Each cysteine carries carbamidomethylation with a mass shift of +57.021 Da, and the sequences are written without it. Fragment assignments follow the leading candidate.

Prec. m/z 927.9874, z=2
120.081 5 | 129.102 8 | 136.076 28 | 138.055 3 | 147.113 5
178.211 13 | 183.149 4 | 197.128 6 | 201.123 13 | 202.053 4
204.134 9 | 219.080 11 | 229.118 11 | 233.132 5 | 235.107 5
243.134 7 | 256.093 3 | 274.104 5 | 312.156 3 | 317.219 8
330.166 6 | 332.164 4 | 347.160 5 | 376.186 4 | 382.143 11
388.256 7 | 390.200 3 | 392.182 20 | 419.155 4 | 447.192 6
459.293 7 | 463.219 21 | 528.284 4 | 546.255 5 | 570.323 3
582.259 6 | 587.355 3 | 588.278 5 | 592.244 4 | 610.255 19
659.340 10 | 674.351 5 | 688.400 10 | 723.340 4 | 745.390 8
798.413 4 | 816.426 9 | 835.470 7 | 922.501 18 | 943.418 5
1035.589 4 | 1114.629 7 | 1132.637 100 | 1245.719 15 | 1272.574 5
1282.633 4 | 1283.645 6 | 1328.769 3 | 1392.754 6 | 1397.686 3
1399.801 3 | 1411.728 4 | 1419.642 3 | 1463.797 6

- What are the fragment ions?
  147.113 y(1) +K, 204.134 y(2) +G, 317.219 y(3) +L, 388.256 y(4) +A, 459.293 y(5) +A, 587.355 y(6) +Q, 688.400 y(7) +T, 835.470 y(8) +F, 922.501 y(9) +S, 1035.589 y(10) +I, 1132.637 y(11) +P, 1245.719 y(12) +L, 1392.754 y(13) +M(+15.99), 1463.797 y(14) +A, 229.118 b(2) +DL, 392.182 b(3) +Y, 463.219 b(4) +A, 610.255 b(5) +M(+15.99), 723.340 b(6) +L, 129.102 y(1)-H2O, 570.323 y(6)-NH3, 1114.629 y(11)-H2O, 1328.769 y(13)-CH4SO, 1399.801 y(14)-CH4SO, 546.255 b(5)-CH4SO, 592.244 b(5)-H2O, 659.340 b(6)-CH4SO, 201.123 a(2), 582.259 a(5), 219.080 AM(+15.99) internal, 235.107 YA internal, 332.164 AM(+15.99)L internal, 382.143 YAM(+15.99) internal, 674.351 PISFTQ internal, 120.081 immonium F, 136.076 immonium Y

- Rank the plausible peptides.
  DLYAM(+15.99)LPISFTQAALGK
Match probability: 0.99

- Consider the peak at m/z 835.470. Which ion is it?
  The signal at m/z 835.470 corresponds to y(8), namely the last 8 residues (FTQAALGK), charge 1+.

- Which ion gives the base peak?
  Identity of m/z 1132.637: y(11) - the last 11 residues (PISFTQAALGK), charge 1+.

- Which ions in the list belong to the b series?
  b2, b3, b4, b5 and b6.